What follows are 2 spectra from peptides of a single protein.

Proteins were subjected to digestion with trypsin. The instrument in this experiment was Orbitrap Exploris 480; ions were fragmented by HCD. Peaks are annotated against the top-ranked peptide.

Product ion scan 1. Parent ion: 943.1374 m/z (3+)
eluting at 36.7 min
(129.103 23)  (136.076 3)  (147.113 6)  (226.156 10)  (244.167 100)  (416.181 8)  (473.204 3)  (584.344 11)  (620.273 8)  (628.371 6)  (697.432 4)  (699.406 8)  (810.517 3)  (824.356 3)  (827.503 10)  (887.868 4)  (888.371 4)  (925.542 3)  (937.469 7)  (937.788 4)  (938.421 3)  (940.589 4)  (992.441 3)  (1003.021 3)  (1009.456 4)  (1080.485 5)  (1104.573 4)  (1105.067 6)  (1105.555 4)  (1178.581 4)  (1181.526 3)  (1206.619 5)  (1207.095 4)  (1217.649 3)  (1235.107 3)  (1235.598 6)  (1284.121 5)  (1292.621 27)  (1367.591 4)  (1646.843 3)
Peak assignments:
147.113  y1
244.167  y2
628.371  y6
699.406  y7
827.503  y8
940.589  y9
1104.573  y21++
1206.619  y23++
416.181  b4
473.204  b5
620.273  b6
824.356  b8
938.421  b9
1009.456  b10
1080.485  b11
1181.526  b12
1367.591  b14
887.868  b17++
1178.581  b23++
1235.107  b24++
1292.621  b25++
129.103  y1-H2O
226.156  y2-H2O
992.441  b19-NH3++
1284.121  b25-NH3++
937.469  prec-NH3+++
136.076  imm Y
888.371  b17++ isotope
1105.067  y21++ isotope
Interpretation: DGKDGFGFNAATGEYEDLIKAGVIDPK (99%)

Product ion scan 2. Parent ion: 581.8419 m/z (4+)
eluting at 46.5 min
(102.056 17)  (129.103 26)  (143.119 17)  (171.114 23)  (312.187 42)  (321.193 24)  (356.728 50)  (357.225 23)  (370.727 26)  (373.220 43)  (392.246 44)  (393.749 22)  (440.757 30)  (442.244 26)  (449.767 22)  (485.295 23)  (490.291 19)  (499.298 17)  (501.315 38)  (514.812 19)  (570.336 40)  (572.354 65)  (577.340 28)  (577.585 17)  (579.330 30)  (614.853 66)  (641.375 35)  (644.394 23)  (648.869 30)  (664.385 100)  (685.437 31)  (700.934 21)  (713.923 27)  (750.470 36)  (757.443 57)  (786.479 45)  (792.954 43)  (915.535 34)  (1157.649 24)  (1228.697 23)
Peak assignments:
373.220  y3
501.315  y4
572.354  y5
685.437  y6
786.479  y7
393.749  y7++
915.535  y8
514.812  y9++
1157.649  y10
579.330  y10++
1228.697  y11
614.853  y11++
664.385  y12++
713.923  y13++
757.443  y14++
792.954  y15++
442.244  b4
570.336  b5
641.375  b6
321.193  b6++
370.727  b7++
449.767  b9++
499.298  b10++
648.869  b13++
312.187  b6-H2O++
440.757  b9-H2O++
490.291  b10-H2O++
577.340  prec-H2O++++
577.585  prec-NH3++++
143.119  internal GI-CO
171.114  internal GI
102.056  imm E
Interpretation: RGIDKAVASVVAELETLAKPTR (99%)

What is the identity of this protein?
Chaperonin GroEL (groL, A0A4V0YRB5, Solidesulfovibrio carbinolicus).

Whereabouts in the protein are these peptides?
RGIDKAVASVVAELETLAKPTR (118-139), DGKDGFGFNAATGEYEDLIKAGVIDPK (471-497).

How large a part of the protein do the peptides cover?
They account for 49 of the protein's 546 residues (9%).